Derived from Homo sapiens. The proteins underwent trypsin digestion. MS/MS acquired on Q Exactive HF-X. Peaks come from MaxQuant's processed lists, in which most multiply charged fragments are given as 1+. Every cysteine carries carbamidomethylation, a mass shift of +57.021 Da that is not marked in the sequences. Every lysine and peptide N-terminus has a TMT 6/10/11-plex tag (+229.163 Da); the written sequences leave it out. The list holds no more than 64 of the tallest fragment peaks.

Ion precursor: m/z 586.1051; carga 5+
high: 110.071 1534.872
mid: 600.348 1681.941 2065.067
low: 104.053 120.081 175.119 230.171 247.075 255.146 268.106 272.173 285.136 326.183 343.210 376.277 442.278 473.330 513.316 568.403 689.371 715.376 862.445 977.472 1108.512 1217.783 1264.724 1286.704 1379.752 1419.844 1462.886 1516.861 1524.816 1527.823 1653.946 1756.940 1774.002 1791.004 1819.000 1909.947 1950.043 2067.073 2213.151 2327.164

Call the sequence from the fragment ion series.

The precursor, m/z 586.1051 with charge state 5+, has neutral mass 2925.489 Da.

y series, read from the C-terminus, beginning at water plus a proton (19.018):
y1 175.119: +156.101 = R
y2 272.173: +97.054 = P
y3 343.210: +71.037 = A
y4 442.278: +99.068 = V
y5 513.316: +71.038 = A
y6 600.348: +87.032 = S
y7 715.376: +115.028 = D
y8 862.445: +147.069 = F
y9 977.472: +115.027 = D
y10 1108.512: +131.040 = M
Final y -> MH+: 1817.98 = a gap that this step does not resolve

b series | from N-terminus | start H+ (1.007):
b? 1217.783: +1216.776 = a gap that this step does not resolve
b? 1419.844: +202.061 = perhaps A + M, or D + S (order unknown)
b? 1534.872: +115.028 = D
b? 1681.941: +147.069 = F
b? 1819.000: +137.059 = H
b? 1950.043: +131.043 = M
b? 2065.067: +115.024 = D
b? 2327.164: +262.097 = perhaps D + F, or M + M (order unknown)

Partial sequence: [1216.776 Da][202.061 Da]DFHMDFDSAVAPR.

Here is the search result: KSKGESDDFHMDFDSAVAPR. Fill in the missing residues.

[TMT6plex]-K[TMT6plex]SK[TMT6plex]GE accounts for the 1216.776 gap (calc. 1216.775).
SD accounts for the 202.061 gap (calc. 202.059).
Its calculated mass is 2925.490 Da, and the precursor gives 2925.489.

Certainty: near certain
Marked peaks: 1534.872 [b8], 110.071 [imm. H], 1681.941 [b9], 2065.067 [b12], 600.348 [y6], 1791.004 [a10], 120.081 [imm. F], 1419.844 [b7], 1653.946 [a9], 255.146 [y2-17], 1819.000 [b10], 230.171 [intact tag], 977.472 [y9], 442.278 [y4], 2327.164 [b14], 862.445 [y8], 343.210 [y3], 175.119 [y1], 715.376 [y7], 272.173 [y2], 1108.512 [y10], 104.053 [imm. M], 285.136 [int FH], 326.183 [y3-17], 1217.783 [b5], 513.316 [y5], 1516.861 [b8-18], 247.075 [int MD], 1950.043 [b11]